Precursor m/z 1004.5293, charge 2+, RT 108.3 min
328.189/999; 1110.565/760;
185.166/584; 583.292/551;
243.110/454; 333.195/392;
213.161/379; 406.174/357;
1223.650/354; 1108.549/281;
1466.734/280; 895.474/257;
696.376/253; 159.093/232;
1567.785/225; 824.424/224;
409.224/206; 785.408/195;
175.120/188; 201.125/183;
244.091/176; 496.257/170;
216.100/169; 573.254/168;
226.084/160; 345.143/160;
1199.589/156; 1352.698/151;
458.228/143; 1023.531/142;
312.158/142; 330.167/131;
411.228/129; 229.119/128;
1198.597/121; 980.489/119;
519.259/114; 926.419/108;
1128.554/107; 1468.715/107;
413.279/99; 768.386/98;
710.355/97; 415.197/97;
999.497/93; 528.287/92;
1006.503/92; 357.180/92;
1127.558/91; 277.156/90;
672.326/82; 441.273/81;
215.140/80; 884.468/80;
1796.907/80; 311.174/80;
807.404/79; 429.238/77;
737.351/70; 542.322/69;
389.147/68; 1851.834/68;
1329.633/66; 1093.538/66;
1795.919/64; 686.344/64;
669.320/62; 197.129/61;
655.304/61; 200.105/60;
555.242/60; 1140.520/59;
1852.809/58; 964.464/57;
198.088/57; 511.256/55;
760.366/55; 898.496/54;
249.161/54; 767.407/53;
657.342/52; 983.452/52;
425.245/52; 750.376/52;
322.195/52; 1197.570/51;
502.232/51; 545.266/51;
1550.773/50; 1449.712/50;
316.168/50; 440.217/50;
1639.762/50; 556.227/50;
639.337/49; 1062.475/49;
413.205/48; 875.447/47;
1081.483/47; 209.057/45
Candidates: {"IVDLTNEISQAQISYWK": 0.99}
PTMs: none | Elemental formula: C91H142N22O29 | Calculated monoisotopic mass: 2007.0313 Da | Precursor error: +6.3 ppm | Explained intensity: 59% | From protein: Alanine--tRNA ligase, cytoplasmic (P21894) | Residues: 798-814 | Protein's organism: Bombyx mori
Assigned peaks: 333.195 y2 | 496.257 y3 | 583.292 y4 | 696.376 y5 | 895.474 y7 | 1023.531 y8 | 1110.565 y9 | 1223.650 y10 | 1352.698 y11 | 1466.734 y12 | 1567.785 y13 | 213.161 b2 | 328.189 b3 | 441.273 b4 | 542.322 b5 | 785.408 b7 | 898.496 b8 | 316.168 y2-17 | 807.404 y6-17 | 1006.503 y8-17 | 1093.538 y9-17 | 1449.712 y12-17 | 639.337 b6-17 | 768.386 b7-17 | 185.166 a2 | 413.279 a4 | 197.129 internal LT-18 | 198.088 internal TN-18 | 200.105 internal QA | 201.125 internal IS | 215.140 internal LT | 216.100 internal TN | 229.119 internal DL | 312.158 internal DLT-18 | 330.167 internal DLT | 345.143 internal TNE | 357.180 internal NEI | 415.197 internal SQAQ | 429.238 internal VDLT | 458.228 internal LTNE | 159.093 imm. W
Probably co-isolated: NQYLVLGVGTNPNGDHMAFGVNSVDSFR [z=3] - 175.120 y1 | 243.110 b2 | 406.174 b3 | 409.224 y3 | 519.259 b4 | 710.355 y6 | 980.489 y9 | 1127.558 y10 | 1198.597 y11 | 1329.633 y12

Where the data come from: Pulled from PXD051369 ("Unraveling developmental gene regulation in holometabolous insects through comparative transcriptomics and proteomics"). Organism(s): Bombyx mori. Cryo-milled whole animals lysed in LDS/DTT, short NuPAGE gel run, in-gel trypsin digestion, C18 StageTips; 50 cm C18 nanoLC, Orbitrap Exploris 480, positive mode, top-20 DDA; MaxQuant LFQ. The sample: material: whole animal; time: egg, freshly laid (white); stage: egg. Protein cleavage by trypsin. Precursors were fragmented using HCD; instrument: Orbitrap Exploris 480.